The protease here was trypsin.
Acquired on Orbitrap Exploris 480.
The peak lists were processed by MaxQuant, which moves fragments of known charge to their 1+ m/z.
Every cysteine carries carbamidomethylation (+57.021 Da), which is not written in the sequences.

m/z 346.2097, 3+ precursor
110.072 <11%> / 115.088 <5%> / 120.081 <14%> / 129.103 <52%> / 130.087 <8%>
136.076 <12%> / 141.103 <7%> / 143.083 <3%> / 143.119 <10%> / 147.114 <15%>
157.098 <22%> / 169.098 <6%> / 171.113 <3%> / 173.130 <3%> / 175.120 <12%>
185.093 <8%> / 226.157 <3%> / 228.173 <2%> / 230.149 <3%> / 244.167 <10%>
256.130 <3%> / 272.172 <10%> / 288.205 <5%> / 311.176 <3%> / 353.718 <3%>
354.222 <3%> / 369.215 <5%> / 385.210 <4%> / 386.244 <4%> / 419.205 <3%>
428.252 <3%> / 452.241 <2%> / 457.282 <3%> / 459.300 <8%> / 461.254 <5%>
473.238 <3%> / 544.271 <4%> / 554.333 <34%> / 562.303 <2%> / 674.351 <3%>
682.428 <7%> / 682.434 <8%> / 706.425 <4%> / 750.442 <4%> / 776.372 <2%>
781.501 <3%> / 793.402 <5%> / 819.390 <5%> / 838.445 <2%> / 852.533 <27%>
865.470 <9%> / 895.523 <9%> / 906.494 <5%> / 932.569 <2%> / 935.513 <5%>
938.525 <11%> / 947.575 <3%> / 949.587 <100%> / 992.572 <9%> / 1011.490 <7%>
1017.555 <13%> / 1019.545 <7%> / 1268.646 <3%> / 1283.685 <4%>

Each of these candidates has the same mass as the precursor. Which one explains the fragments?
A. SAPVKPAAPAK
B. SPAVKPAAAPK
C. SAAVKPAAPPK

SPAVKPAAAPK, choice B. The matched b and y ions number 8 for A, 11 for B and 6 for C.

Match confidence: 99%
Annotation: 147.114 y(1); 244.167 y(2); 386.244 y(4); 457.282 y(5); 554.333 y(6); 682.428 y(7); 781.501 y(8); 852.533 y(9); 949.587 y(10); 185.093 b(2); 256.130 b(3); 129.103 y(1)-H2O; 130.087 y(1)-NH3; 226.157 y(2)-H2O; 369.215 y(4)-NH3; 932.569 y(10)-NH3; 157.098 a(2); 115.088 int(AA-CO); 141.103 int(PA-CO); 143.083 int(AA); 143.119 int(AV-CO); 169.098 int(PA); 171.113 int(AV); 228.173 int(VK); 311.176 int(PAAA)